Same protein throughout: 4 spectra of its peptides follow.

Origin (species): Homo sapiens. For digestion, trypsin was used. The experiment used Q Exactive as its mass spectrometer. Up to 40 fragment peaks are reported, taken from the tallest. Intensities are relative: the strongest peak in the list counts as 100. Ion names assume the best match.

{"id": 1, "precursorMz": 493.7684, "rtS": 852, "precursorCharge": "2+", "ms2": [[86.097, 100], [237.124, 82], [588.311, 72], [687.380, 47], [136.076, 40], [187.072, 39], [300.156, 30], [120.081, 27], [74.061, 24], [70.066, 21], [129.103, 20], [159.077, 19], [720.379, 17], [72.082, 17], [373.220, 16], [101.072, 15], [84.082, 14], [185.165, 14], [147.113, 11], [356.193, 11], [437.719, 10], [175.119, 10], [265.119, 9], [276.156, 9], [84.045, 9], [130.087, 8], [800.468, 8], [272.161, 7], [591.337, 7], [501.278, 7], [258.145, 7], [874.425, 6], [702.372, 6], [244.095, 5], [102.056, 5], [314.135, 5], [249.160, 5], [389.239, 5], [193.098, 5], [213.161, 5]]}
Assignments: 175.12 = y1 | 373.22 = y3 | 501.28 = y4 | 588.31 = y5 | 687.38 = y6 | 800.47 = y7 | 187.07 = b2 | 300.16 = b3 | 356.19 = y3-NH3 | 159.08 = a2 | 272.16 = a3 | 185.17 = LV-CO internal | 213.16 = LV internal | 70.07 = imm P | 72.08 = imm V | 74.06 = imm T | 84.05 = imm Q-NH3 | 86.10 = imm L/I | 101.07 = imm Q
Plausible peptides: {"DALVSQPTR": 0.99}

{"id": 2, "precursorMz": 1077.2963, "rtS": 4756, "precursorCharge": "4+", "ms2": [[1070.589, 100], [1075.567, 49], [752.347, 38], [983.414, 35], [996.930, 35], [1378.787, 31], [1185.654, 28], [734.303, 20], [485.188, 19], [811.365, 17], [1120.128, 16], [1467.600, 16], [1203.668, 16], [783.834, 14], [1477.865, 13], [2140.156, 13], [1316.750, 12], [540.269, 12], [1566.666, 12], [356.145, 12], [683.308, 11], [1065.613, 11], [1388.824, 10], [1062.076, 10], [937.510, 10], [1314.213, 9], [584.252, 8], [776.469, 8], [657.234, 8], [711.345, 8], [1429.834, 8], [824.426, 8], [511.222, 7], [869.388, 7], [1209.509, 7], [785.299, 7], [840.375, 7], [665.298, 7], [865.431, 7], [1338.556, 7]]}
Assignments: 540.27 = y4 | 752.35 = y6 | 865.43 = y7 | 1075.57 = y9 | 1203.67 = y10 | 1316.75 = y11 | 1429.83 = y12 | 2140.16 = y19 | 1070.59 = y19²⁺ | 1120.13 = y20²⁺ | 1185.65 = y21²⁺ | 1314.21 = y24²⁺ | 511.22 = b4 | 683.31 = b6 | 811.37 = b7 | 983.41 = b9 | 1209.51 = b11 | 1338.56 = b12 | 1467.60 = b13 | 1566.67 = b14 | 1062.08 = y19-NH3²⁺ | 665.30 = b6-H2O | 356.15 = PEE internal | 485.19 = PEEE internal
Plausible peptides: {"VTYM[+15.9949]TAQGDPEEEVIGTVMVPGSQNNLLLKPLLPDTEYK": 0.99}

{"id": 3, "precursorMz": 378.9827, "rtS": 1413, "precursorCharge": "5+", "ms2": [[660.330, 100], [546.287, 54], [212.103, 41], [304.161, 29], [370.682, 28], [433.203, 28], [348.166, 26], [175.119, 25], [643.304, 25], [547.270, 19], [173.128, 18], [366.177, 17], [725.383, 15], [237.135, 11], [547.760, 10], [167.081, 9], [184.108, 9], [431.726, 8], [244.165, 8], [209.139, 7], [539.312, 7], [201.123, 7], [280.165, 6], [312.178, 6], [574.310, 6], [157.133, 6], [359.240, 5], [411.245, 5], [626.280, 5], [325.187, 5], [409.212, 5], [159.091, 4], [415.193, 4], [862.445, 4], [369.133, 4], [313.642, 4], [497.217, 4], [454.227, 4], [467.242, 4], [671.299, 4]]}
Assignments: 175.12 = y1 | 312.18 = y2 | 411.25 = y3 | 725.38 = y5 | 862.45 = y6 | 431.73 = y6²⁺ | 467.24 = y7²⁺ | 237.14 = b2 | 366.18 = b3 | 497.22 = b4 | 348.17 = b3-H2O | 209.14 = a2 | 369.13 = C[+57.0215]AH internal | 159.09 = imm W
Plausible peptides: {"HVEMTSLC[+57.0215]AHWQVHR": 0.99}

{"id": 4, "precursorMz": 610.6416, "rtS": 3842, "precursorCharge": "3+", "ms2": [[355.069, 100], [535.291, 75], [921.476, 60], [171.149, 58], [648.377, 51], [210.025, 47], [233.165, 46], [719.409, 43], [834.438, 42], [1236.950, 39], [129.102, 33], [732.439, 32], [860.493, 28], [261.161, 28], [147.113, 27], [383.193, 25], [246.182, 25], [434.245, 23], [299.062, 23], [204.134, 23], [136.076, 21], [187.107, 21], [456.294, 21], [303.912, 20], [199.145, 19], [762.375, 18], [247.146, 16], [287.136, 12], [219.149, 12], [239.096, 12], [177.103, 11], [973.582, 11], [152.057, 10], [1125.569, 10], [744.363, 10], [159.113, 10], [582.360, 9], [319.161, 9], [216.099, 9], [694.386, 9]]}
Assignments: 147.11 = y1 | 246.18 = y2 | 434.25 = y4 | 535.29 = y5 | 648.38 = y6 | 719.41 = y7 | 834.44 = y8 | 921.48 = y9 | 1125.57 = y11 | 261.16 = b2 | 762.38 = b8 | 129.10 = y1-H2O | 744.36 = b8-H2O | 233.17 = a2 | 216.10 = SQ internal | 287.14 = ASQ internal
Plausible peptides: {"IFASQASGFSDALTGMVK": 0.99}

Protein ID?
Collagen alpha-1(XIV) chain (COL14A1, Q05707).